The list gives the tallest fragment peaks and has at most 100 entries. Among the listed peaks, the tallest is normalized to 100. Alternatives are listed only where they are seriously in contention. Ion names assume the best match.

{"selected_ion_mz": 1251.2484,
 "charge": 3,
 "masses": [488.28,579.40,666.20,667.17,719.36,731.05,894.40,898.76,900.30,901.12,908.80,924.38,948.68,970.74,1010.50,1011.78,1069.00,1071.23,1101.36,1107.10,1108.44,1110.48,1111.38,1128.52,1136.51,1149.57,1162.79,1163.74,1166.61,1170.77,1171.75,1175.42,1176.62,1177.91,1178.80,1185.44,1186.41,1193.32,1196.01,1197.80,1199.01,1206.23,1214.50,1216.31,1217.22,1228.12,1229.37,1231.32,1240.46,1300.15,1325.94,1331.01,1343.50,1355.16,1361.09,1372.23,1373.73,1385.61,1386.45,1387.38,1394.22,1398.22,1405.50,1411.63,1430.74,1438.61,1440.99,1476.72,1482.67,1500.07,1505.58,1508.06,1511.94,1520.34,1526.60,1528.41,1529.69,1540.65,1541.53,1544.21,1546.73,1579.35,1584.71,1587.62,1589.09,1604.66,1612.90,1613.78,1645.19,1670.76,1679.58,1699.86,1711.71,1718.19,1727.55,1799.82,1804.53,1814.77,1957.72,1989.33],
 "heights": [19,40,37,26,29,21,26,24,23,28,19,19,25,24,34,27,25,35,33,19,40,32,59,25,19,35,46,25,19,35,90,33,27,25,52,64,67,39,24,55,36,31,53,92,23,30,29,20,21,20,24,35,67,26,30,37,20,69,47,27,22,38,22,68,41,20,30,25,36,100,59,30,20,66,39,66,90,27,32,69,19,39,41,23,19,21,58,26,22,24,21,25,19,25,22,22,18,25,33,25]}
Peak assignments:
y5: 579.40
y6 +S: 666.20
y10: 1010.50
y11 +T: 1111.38
y24²⁺: 1170.77
y28²⁺: 1343.50
y32²⁺: 1528.41
y36²⁺: 1727.55
b15: 1411.63
b16 +E: 1540.65
b24²⁺: 1128.52
b32²⁺: 1508.06
b33²⁺ +A: 1544.21
b34²⁺ +S: 1587.62
b35²⁺ +D: 1645.19
y7-H2O: 719.36
b23²⁺ or y22²⁺: 1071.23
b16+i: 1541.53
Suggested sequence: QVAPEATPVSSGSSIEASDAAANNIEGSTSSVASDTESK (0.90)
Chemical formula: C151H247N43O68
Calculated mass: 3750.7192 Da
Mass error: +1.1 ppm
Protein's organism: Ceratopteris richardii
Residues the ladder does not order: Q1-A3, P4-T7, P8-S11, G12-I15, A17-N24, I25-S28, S30-V32, T36-K39

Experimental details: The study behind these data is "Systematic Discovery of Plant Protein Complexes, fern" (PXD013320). The origin of the sample is Ceratopteris richardii. Sample details: run type: fraction series; material: frond extract; extract: native extract, size exclusion chromatography. The peptides come from proteins digested with trypsin. Instrument = Orbitrap Fusion. The fragment scans are low resolution (about ±0.5 m/z).